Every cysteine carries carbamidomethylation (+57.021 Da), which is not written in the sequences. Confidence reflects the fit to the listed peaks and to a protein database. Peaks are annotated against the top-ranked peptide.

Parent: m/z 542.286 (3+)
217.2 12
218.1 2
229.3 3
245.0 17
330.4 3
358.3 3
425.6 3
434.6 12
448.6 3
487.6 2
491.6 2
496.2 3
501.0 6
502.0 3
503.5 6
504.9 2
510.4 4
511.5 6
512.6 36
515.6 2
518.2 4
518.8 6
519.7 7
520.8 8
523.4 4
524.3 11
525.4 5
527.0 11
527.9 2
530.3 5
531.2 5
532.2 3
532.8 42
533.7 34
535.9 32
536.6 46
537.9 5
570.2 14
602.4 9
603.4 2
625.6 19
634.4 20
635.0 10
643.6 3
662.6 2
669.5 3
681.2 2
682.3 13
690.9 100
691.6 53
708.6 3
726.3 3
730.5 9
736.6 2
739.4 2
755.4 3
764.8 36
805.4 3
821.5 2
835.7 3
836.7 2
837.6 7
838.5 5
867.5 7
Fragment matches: y6 at 730.5, y7 at 867.5, y7^2 at 434.6, y9^2 at 512.6, y10^2 at 570.2, y11^2 at 634.4, y12^2 at 690.9, y13^2 at 764.8, b2 at 245.0, b3 at 358.3, b5 at 602.4, a2 at 217.2, y12-H2O^2 or y12-NH3^2 at 682.3, prec-H2O^3 at 536.6, b5 13C at 603.4
Proposed sequence: PFIEDGVHSQNLIR (99%)
Modified residues: none
Formula: C72H113N21O22
Bond coverage: 7 of 13
Observed mass: 1623.836 Da

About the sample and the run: Protein extraction and digestion followed by LC-MS/MS on an LTQ Orbitrap. The sample: organism: Glycine max (soybean). Digestion of the proteins employed trypsin. Instrument of acquisition: LTQ Orbitrap. Fragments were measured at unit resolution, so match them within 0.5 m/z.